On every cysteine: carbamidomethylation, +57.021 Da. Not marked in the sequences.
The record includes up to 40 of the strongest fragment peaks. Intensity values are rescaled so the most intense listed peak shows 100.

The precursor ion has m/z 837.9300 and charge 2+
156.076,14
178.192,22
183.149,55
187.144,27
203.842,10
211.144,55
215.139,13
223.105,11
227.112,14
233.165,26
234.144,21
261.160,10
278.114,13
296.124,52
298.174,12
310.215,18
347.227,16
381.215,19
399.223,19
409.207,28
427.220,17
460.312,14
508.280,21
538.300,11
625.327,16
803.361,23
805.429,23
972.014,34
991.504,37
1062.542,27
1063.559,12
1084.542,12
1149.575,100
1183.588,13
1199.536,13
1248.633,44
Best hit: ESPLVSAWSEELISK
Confidence: firm, 99%
Mods: none
Elemental formula: C75H119N17O26
Theoretical neutral mass: 1673.8512 Da
Error: -3.4 ppm
Bonds covered: 8 of 14
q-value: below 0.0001
From protein: GDH/6PGL endoplasmic bifunctional protein (H6PD, O95479)
Stretches of unproven order: E1-L4, S9-E11, S14-K15
Peak annotations: y2 234.144, y3 347.227, y4 460.312, y7 805.429, y8 991.504, y9 1062.542, y10 1149.575, y11 1248.633, b4 427.220, b3-18 296.124, b4-18 409.207, b5-18 508.280, a4 399.223, internal-PL-28 183.149, internal-PL 211.144, internal-SPL 298.174

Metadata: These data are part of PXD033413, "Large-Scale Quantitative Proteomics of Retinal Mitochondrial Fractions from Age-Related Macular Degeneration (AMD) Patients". The sample material stems from Homo sapiens. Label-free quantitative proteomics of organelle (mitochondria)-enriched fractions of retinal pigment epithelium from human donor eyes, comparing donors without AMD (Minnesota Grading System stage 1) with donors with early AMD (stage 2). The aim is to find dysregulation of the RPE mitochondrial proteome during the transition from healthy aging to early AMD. Sample details: material: retinal pigment epithelium, organelle-enriched fraction; clinical group: early AMD (Minnesota Grading System stage 2). The peptides come from proteins digested with trypsin. Acquisition instrument: Orbitrap Fusion Lumos.